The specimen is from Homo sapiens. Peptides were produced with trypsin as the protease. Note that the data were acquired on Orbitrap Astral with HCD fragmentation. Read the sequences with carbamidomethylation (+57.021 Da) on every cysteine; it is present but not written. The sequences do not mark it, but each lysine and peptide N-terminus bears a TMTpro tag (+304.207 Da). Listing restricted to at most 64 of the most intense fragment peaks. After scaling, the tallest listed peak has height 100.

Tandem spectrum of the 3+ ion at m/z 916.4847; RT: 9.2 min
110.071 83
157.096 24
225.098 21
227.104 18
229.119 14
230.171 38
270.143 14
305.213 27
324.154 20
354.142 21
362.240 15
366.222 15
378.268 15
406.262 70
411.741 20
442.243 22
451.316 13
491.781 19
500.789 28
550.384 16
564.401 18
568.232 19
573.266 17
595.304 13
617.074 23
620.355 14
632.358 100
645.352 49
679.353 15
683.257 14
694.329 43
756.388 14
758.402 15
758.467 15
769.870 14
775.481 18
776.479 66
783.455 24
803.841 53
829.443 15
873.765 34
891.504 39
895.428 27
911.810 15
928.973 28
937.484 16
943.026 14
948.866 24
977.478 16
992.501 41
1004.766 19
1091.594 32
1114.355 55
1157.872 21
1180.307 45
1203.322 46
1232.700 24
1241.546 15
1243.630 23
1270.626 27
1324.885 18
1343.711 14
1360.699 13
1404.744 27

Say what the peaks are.
451.316 y1, 550.384 y2, 776.479 y4, 891.504 y5, 1343.711 y9, 406.262 b1, 632.358 b3, 992.501 b6, 1091.594 b7, 1404.744 b10, 928.973 b14^2, 758.467 y4-18, 977.478 b15-18^2, 378.268 a1, 354.142 SHE internal, 110.071 imm H, 305.213 whole tag

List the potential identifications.
TPEVTCVVVDVSHEDPEVK
Assignment confidence: confident

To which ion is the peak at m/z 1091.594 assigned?
Assignment for m/z 1091.594: b7, i.e. the first 7 residues (TPEVTCV), charge 1+.

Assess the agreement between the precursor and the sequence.
That is an error of -0.8 ppm, since the calculated m/z is 916.4854.